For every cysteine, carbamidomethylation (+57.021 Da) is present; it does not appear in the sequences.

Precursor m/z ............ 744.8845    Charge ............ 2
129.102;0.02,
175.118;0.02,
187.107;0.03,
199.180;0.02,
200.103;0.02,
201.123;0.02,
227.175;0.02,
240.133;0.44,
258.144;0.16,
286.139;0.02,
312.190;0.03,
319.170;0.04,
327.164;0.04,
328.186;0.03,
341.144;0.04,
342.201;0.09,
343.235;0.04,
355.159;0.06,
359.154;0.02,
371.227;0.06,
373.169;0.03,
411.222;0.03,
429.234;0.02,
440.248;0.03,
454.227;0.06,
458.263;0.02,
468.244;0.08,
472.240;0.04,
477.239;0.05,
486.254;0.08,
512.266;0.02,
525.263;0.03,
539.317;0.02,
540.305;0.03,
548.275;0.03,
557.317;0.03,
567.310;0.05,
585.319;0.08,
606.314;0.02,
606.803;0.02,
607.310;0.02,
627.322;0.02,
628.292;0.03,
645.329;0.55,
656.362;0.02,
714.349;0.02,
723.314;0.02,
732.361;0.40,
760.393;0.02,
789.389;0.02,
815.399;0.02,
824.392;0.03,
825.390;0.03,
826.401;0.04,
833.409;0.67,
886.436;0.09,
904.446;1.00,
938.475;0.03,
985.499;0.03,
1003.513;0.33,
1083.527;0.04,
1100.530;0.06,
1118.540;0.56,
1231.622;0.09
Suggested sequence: GSLLDVATSPAGTSGR
Estimated confidence: confident
Modifications: none
Calculated monoisotopic mass: 1487.7580 Da
Precursor mass error: -2.4 ppm
Backbone bonds with an ion: 11 of 15
Observed mass: 1487.754 Da
Residues the ladder does not order: G1-L3, G12-T13, S14-G15
Fragment matches: 175.12 -> y1, 199.18 -> int(LL-CO), 201.12 -> int(SL), 227.18 -> int(LL), 240.13 -> b3-H2O, 258.14 -> b3, 286.14 -> int(DVA), 319.17 -> y3, 327.16 -> int(PAGT), 328.19 -> int(LDV), 342.20 -> int(LLD), 343.24 -> a4, 371.23 -> b4, 429.23 -> int(SLLD), 458.26 -> a5, 468.24 -> b5-H2O, 477.24 -> y5, 486.25 -> b5, 548.28 -> y6, 567.31 -> b6-H2O, 585.32 -> b6, 607.31 -> y13-H2O 2+, 627.32 -> y7-H2O, 645.33 -> y7, 656.36 -> b7, 714.35 -> y8-H2O, 732.36 -> y8, 815.40 -> y9-H2O, 833.41 -> y9, 886.44 -> y10-H2O, 904.45 -> y10, 985.50 -> y11-H2O, 1003.51 -> y11, 1100.53 -> y12-H2O, 1118.54 -> y12, 1231.62 -> y13

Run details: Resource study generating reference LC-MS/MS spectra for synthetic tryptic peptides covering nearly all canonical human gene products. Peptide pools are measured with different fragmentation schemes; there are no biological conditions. Recorded for this sample: run type: standard. The fragments were produced by HCD. Material: synthetic peptides.